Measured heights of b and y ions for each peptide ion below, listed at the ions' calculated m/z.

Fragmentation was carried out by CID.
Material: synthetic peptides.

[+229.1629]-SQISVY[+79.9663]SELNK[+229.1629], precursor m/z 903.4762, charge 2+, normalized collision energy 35
317.2022,16.0 (b1)
376.2757,64.0 (y1)
445.2608,70.0 (b2)
490.3187,30.0 (y2)
531.7571,3.0 (y6 2+)
558.3448,73.0 (b3)
603.4027,49.0 (y3)
624.8074,1.0 (y8 2+)
645.3769,34.0 (b4)
681.3494,4.0 (y9 2+)
732.4453,15.0 (y4)
744.4453,35.0 (b5)
745.3787,12.0 (y10 2+)
819.4774,25.0 (y5)
987.4750,14.0 (b6)
1062.5070,51.0 (y6)
1074.5070,8.0 (b7)
1161.5754,43.0 (y7)
1203.5496,30.0 (b8)
1248.6074,100.0 (y8)
1316.6337,39.0 (b9)
1361.6915,27.0 (y9)
1430.6766,25.0 (b10)
1489.7501,2.0 (y10)

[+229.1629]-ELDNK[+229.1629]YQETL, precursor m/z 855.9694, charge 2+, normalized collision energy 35
359.2128,11.0 (b1)
472.2969,9.0 (b2)
490.2508,2.0 (y4)
529.8160,10.0 (b5 2+)
587.3238,70.0 (b3)
611.3476,24.0 (b6 2+)
620.3246,2.0 (y8 2+)
653.3141,1.0 (y5)
675.3769,44.0 (b7 2+)
676.8666,3.0 (y9 2+)
701.3668,6.0 (b4)
739.8982,100.0 (b8 2+)
790.4221,58.0 (b9 2+)
1010.5720,6.0 (y6)
1058.6246,5.0 (b5)
1124.6149,59.0 (y7)
1221.6880,6.0 (b6)
1239.6418,9.0 (y8)
1349.7466,2.0 (b7)
1352.7260,8.0 (y9)

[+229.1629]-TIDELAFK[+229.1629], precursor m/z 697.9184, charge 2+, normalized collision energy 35
331.2179,13.0 (b1)
376.2757,19.0 (y1)
444.3019,11.0 (b2)
523.3442,32.0 (y2)
559.3289,100.0 (b3)
594.3813,31.0 (y3)
688.3715,26.0 (b4)
707.4653,22.0 (y4)
801.4556,25.0 (b5)
836.5079,87.0 (y5)
872.4927,32.0 (b6)
951.5349,27.0 (y6)
1019.5611,15.0 (b7)
1064.6189,20.0 (y7)

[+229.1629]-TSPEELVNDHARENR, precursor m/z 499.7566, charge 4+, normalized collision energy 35
261.4720,1.0 (y6 3+)
289.1619,4.0 (y2)
299.8144,1.0 (y7 3+)
331.2179,2.0 (b1)
337.8287,4.0 (y8 3+)
370.8515,11.0 (y9 3+)
391.7044,21.0 (y6 2+)
408.5462,27.0 (y10 3+)
418.2045,33.0 (y3)
449.2179,5.0 (y7 2+)
451.5604,9.0 (y11 3+)
494.5746,3.0 (y12 3+)
506.2394,15.0 (y8 2+)
515.3027,3.0 (b3)
526.9255,6.0 (y13 3+)
555.7736,100.0 (y9 2+)
569.9548,3.0 (b13 3+)
612.3156,58.0 (y10 2+)
644.3453,20.0 (b4)
645.3427,7.0 (y5)
676.8369,54.0 (y11 2+)
741.3582,4.0 (y12 2+)
773.3879,34.0 (b5)
886.4719,7.0 (b6)

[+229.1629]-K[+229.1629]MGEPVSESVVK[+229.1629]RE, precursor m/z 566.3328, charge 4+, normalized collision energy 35
294.2177,4.0 (b1 2+)
359.7379,2.0 (b2 2+)
380.7476,1.0 (y4 2+)
388.2487,4.0 (b3 2+)
430.2818,2.0 (y5 2+)
452.7700,26.0 (b4 2+)
453.5995,3.0 (y10 3+)
473.7978,19.0 (y6 2+)
501.2964,7.0 (b5 2+)
538.3191,1.0 (y7 2+)
550.8306,27.0 (b6 2+)
559.3011,3.0 (y13 3+)
581.8351,4.0 (y8 2+)
587.4281,1.0 (b1)
594.3466,6.0 (b7 2+)
631.3693,2.0 (y9 2+)
653.7233,9.0 (b12 3+)
658.8679,11.0 (b8 2+)
661.4194,3.0 (y3)
679.8957,30.0 (y10 2+)
702.3839,100.0 (b9 2+)
705.7570,1.0 (b13 3+)
744.4170,3.0 (y11 2+)
751.9181,2.0 (b10 2+)
760.4879,1.0 (y4)
772.9277,2.0 (y12 2+)
775.4901,7.0 (b3)
801.4523,1.0 (b11 2+)
838.4479,3.0 (y13 2+)
904.5327,2.0 (b4)